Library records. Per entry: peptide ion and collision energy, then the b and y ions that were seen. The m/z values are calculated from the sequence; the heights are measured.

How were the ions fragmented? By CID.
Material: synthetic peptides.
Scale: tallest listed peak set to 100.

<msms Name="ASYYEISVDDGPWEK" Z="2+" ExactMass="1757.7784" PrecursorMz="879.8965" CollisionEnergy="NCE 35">
<productMz>276.155 462.235 473.219 485.203 559.287 614.246 616.309 719.330 727.330 731.336 800.862 814.362 844.378 846.363 913.430 945.431 1028.457 1032.463 1143.484 1145.547 1200.505 1274.590 1297.558 1437.653 1483.638 1612.680</productMz>
<abundance>2 2 1 3 15 11 20 3 27 15 9 10 2 79 8 29 7 100 11 37 9 17 1 7 5 9</abundance>
<assignment>"y2" "y3" "y8²⁺" "b4" "y4" "b5" "y5" "y12²⁺" "b6" "y6" "y13²⁺" "b7" "y14²⁺" "y7" "b8" "y8" "b9" "y9" "b10" "y10" "b11" "y11" "b12" "y12" "b13" "b14"</assignment>
</msms>

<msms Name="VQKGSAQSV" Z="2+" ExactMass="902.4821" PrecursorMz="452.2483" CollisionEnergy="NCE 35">
<productMz>205.118 228.134 333.177 338.685 350.193 356.229 393.709 402.714 404.214 413.251 491.246 500.283 548.267 571.320 676.362 699.378 786.410 804.421</productMz>
<abundance>39 46 8 51 16 8 58 64 7 7 1 9 17 12 100 61 25 14</abundance>
<assignment>"y2" "b2" "y3" "y7²⁺" "b7²⁺" "b3" "b8²⁺" "y8²⁺" "y4" "b4" "y5" "b5" "y6" "b6" "y7" "b7" "b8" "y8"</assignment>
</msms>

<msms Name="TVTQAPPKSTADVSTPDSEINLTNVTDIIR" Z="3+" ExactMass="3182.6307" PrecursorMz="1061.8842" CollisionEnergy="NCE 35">
<productMz>401.287 430.230 455.753 466.264 501.267 506.277 516.314 522.806 541.796 579.828 598.320 599.309 617.362 636.370 648.843 692.359 695.372 700.891 716.430 742.883 744.407 791.410 801.920 823.467 830.473 848.923 850.447 892.439 900.971 910.499 931.521 956.960 994.021 1011.547 1013.502 1044.605 1051.534 1070.524 1082.584 1087.053 1127.066 1137.577 1158.648 1177.590 1197.611 1234.611 1245.140 1271.732 1284.145 1293.667 1296.679 1334.669 1342.193 1377.711 1383.711 1392.183 1400.774 1441.741 1448.725 1484.759 1487.806 1492.265 1505.267 1541.799 1602.833 1696.839 1699.886 1800.934 1887.966 1912.913</productMz>
<abundance>9 4 3 6 8 3 18 4 4 4 4 6 44 3 7 7 2 6 32 8 7 11 6 13 47 8 78 18 27 8 82 60 39 9 25 100 13 6 7 6 17 7 48 25 14 16 5 31 14 12 29 42 22 2 21 23 11 15 23 39 22 7 37 3 3 4 16 2 3 1</abundance>
<assignment>"y3" "b4" "b9²⁺" "y8²⁺" "b5" "b10²⁺" "y4" "y9²⁺" "b11²⁺" "y10²⁺" "b6" "b12²⁺" "y5" "y11²⁺" "b13²⁺" "b14²⁺" "b7" "y12²⁺" "y6" "b15²⁺" "y13²⁺" "b16²⁺" "y14²⁺" "b8" "y7" "b17²⁺" "y15²⁺" "b18²⁺" "y16²⁺" "b9" "y8" "b19²⁺" "y18²⁺" "b10" "b20²⁺" "y9" "y19²⁺" "b21²⁺" "b11" "y20²⁺" "b22²⁺" "y21²⁺" "y10" "b23²⁺" "b12" "b24²⁺" "y23²⁺" "y11" "b25²⁺" "y24²⁺" "b13" "b26²⁺" "y25²⁺" "y26²⁺" "b14" "b27²⁺" "y12" "y27²⁺" "b28²⁺" "b15" "y13" "y28²⁺" "b29²⁺" "y29²⁺" "y14" "b17" "y15" "y16" "y17" "b19"</assignment>
</msms>

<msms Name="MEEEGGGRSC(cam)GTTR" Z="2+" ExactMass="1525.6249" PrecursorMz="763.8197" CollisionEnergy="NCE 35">
<productMz>261.090 276.167 377.214 390.133 419.203 423.674 434.236 467.190 476.225 504.736 519.176 569.257 576.197 594.266 633.778 676.764 681.298 690.240 698.299 846.341 933.373 1008.464 1093.404 1137.507 1150.425 1251.473 1352.521</productMz>
<abundance>7 4 2 4 1 2 11 2 5 92 6 62 3 21 100 4 51 2 6 18 6 2 3 2 3 4 11</abundance>
<assignment>"b2" "y2" "y3" "b3" "y7²⁺" "b8²⁺" "y4" "b9²⁺" "y9²⁺" "y10²⁺" "b4" "y11²⁺" "b5" "y5" "y12²⁺" "b13²⁺" "y6" "b7" "y13²⁺" "b8" "b9" "y10" "b10" "y11" "b11" "b12" "b13"</assignment>
</msms>

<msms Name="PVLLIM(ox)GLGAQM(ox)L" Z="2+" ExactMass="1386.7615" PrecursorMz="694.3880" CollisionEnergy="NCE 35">
<productMz>279.137 310.213 407.196 423.297 478.233 535.254 536.381 648.339 683.416 705.360 740.438 852.395 853.522 910.543 965.479 981.580 1078.563 1109.639 1256.674</productMz>
<abundance>12 12 10 27 6 67 48 48 17 19 52 42 100 10 31 12 15 21 6</abundance>
<assignment>"y2" "b3" "y3" "b4" "y4" "y5" "b5" "y6" "b6" "y7" "b7" "y8" "b8" "b9" "y9" "b10" "y10" "b11" "b12"</assignment>
</msms>

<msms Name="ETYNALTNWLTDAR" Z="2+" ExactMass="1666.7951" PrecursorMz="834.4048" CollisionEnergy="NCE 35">
<productMz>246.156 361.183 462.231 508.204 545.288 575.315 579.241 637.828 692.325 719.360 761.394 769.884 793.373 875.437 907.416 976.485 1089.569 1093.495 1160.606 1206.579 1274.649 1307.627 1422.654 1437.712 1493.691</productMz>
<abundance>7 16 47 3 3 41 12 3 17 15 39 4 10 53 6 100 60 8 18 15 11 4 6 2 3</abundance>
<assignment>"y2" "y3" "y4" "b4" "y9²⁺" "y5" "b5" "y11²⁺" "b6" "y12²⁺" "y6" "y13²⁺" "b7" "y7" "b8" "y8" "y9" "b9" "y10" "b10" "y11" "b11" "b12" "y12" "b13"</assignment>
</msms>

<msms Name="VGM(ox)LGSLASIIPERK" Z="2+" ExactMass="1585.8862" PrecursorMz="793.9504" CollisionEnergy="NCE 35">
<productMz>303.214 304.133 417.217 421.758 432.257 474.238 529.309 557.335 561.270 585.846 642.393 674.354 715.905 720.898 744.416 745.391 755.477 832.423 842.509 913.547 945.507 1026.631 1058.591 1113.663 1155.644 1170.684 1283.768 1284.687 1440.788</productMz>
<abundance>7 3 2 1 2 2 100 3 4 5 35 11 12 3 8 11 15 5 32 26 7 11 14 9 2 13 4 5 2</abundance>
<assignment>"y2" "b3" "b4" "y7²⁺" "y3" "b5" "y4" "y10²⁺" "b6" "y11²⁺" "y5" "b7" "y13²⁺" "b14²⁺" "y14²⁺" "b8" "y6" "b9" "y7" "y8" "b10" "y9" "b11" "y10" "b12" "y11" "y12" "b13" "b14"</assignment>
</msms>

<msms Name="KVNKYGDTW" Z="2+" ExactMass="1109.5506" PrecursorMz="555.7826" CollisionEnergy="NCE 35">
<productMz>205.097 228.171 306.145 342.214 403.214 442.201 453.738 470.309 478.193 633.372 641.257 690.393 769.352 805.420 883.394 906.468 982.463</productMz>
<abundance>22 8 47 8 10 4 29 29 2 10 22 8 16 59 100 37 92</abundance>
<assignment>"y1" "b2" "y2" "b3" "b7²⁺" "y7²⁺" "b8²⁺" "b4" "y4" "b5" "y5" "b6" "y6" "b7" "y7" "b8" "y8"</assignment>
</msms>

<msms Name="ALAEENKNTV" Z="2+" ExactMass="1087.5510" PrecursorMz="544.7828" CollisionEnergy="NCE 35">
<productMz>185.128 219.134 256.166 333.177 385.208 435.719 452.722 461.272 486.243 509.264 514.251 575.315 628.294 704.357 756.389 833.400 870.432 904.437 971.479</productMz>
<abundance>4 4 2 1 10 5 7 2 100 7 7 5 3 7 5 5 10 11 9</abundance>
<assignment>"b2" "y2" "b3" "y3" "b4" "b8²⁺" "y8²⁺" "y4" "b9²⁺" "y9²⁺" "b5" "y5" "b6" "y6" "b7" "y7" "b8" "y8" "b9"</assignment>
</msms>

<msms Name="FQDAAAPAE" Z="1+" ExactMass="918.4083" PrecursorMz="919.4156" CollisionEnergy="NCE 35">
<productMz>316.150 387.187 391.161 458.225 462.198 533.235 604.273 644.289 701.325 772.362</productMz>
<abundance>4 7 3 3 3 4 100 1 7 17</abundance>
<assignment>"y3" "y4" "b3" "y5" "b4" "b5" "b6" "y7" "b7" "b8"</assignment>
</msms>

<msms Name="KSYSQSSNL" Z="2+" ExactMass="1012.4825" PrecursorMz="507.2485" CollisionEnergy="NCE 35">
<productMz>216.134 246.145 333.177 341.164 379.198 384.680 420.209 441.701 466.230 548.267 594.288 635.299 681.320 768.352 798.363 882.395</productMz>
<abundance>8 32 18 5 35 5 62 100 35 15 90 32 45 60 10 92</abundance>
<assignment>"b2" "y2" "y3" "b6²⁺" "b3" "b7²⁺" "y4" "b8²⁺" "b4" "y5" "b5" "y6" "b6" "b7" "y7" "b8"</assignment>
</msms>